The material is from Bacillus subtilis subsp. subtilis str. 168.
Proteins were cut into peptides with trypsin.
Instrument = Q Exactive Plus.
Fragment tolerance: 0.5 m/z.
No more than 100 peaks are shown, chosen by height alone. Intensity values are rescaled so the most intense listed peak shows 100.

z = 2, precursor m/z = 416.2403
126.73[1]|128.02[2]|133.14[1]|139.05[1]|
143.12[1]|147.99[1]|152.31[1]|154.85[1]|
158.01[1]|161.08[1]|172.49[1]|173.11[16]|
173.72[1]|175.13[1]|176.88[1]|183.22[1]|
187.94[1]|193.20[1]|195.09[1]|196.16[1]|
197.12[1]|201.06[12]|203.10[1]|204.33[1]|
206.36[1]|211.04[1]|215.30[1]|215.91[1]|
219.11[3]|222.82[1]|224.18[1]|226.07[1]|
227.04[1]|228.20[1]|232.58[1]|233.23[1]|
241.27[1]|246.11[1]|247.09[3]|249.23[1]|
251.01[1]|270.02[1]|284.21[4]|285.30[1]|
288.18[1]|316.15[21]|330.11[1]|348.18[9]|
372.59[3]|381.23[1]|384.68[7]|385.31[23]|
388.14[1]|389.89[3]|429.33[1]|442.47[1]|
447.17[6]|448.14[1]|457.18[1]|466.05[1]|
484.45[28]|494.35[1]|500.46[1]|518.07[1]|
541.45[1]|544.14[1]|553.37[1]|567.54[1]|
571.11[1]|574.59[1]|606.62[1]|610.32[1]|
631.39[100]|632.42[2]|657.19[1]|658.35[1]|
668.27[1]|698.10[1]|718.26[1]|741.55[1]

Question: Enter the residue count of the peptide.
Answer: 7 residues long.

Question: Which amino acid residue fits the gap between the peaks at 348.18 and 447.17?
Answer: Gap of 98.99 observed, consistent with residue mass 99.07 for valine (V).

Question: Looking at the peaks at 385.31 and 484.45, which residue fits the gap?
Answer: It works out to 99.14, which fits valine (V) (residue mass 99.07).

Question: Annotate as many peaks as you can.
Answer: 173.11: a2 | 201.06: b2 | 316.15: y5++ | 348.18: b3 | 372.59: y6++ | 385.31: y3 | 447.17: b4 | 448.14: b4 13C | 484.45: y4 | 631.39: y5 | 632.42: y5 13C

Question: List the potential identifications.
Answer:
#1 SIM(+15.99)VPLR 99%